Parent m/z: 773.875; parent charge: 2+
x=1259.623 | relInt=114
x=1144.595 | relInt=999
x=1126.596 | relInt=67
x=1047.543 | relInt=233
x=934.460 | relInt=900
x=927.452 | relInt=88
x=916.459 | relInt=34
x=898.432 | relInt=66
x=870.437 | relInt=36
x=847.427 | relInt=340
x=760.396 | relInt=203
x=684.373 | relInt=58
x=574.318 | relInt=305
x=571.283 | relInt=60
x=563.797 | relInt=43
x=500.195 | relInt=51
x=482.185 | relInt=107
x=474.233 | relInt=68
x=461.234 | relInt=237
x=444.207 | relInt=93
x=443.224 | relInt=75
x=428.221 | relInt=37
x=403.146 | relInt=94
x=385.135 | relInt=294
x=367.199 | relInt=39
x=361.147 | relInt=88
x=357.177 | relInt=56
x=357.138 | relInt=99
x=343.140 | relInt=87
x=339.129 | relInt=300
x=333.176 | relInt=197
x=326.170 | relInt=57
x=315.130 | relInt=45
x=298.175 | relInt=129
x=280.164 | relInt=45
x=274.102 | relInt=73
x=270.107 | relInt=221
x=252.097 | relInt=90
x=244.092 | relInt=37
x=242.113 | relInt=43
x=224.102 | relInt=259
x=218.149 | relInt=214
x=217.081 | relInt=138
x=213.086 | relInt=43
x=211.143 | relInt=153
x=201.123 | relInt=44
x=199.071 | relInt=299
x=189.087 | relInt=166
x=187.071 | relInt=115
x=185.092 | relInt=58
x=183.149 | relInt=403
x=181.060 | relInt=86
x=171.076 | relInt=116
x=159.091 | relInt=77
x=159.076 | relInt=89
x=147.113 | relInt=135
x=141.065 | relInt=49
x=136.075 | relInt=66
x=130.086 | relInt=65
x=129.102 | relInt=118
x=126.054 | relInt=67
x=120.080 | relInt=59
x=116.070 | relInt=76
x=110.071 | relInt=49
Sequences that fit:
  ESADPLSSWLQDAK (secure, 99%)
Modifications: none
Chemical formula: C67H103N17O25
Theoretical neutral mass: 1545.7311 Da
Cleavages seen: 12 of 13
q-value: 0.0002
Order taken from the database: E1-S2
Explained peaks:
y1	147.113
y2	218.149
y3	333.176
y4	461.234
y5	574.318
y6	760.396
y7	847.427
y8	934.460
y9	1047.543
y10	1144.595
y11	1259.623
b2	217.081
b4	403.146
b5	500.195
y1-H2O	129.102
y1-NH3	130.086
y2-NH3	201.123
y4-H2O	443.224
y4-NH3	444.207
y10-H2O++	563.797
b2-H2O	199.071
b3-H2O	270.107
b4-H2O	385.135
b5-H2O	482.185
a2	189.087
internal SA-H2O	141.065
internal SA	159.076
internal PL-CO	183.149
internal DP-CO	185.092
internal AD	187.071
internal PL	211.143
internal DP	213.086
internal QD	244.092
internal SAD	274.102
internal PLS-H2O	280.164
internal PLS	298.175
internal QDA	315.130
internal DPL	326.170
internal SSW-H2O	343.140
internal LQD	357.177
internal SSW	361.147
internal LSSW	474.233
internal PLSSW	571.283
internal PLSSWL	684.373
Imm-W	159.091

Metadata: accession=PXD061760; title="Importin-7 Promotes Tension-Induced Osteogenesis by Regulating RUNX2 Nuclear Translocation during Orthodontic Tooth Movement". Species: Rattus norvegicus. Recorded for this sample: material: bone marrow mesenchymal stem cells (lysate); pull-down: anti-IPO7 antibody; extract: immunoprecipitate. Protease used: trypsin. Mass spectrometer: Q Exactive. The software merged each recognised isotope cluster into one peak at charge 1.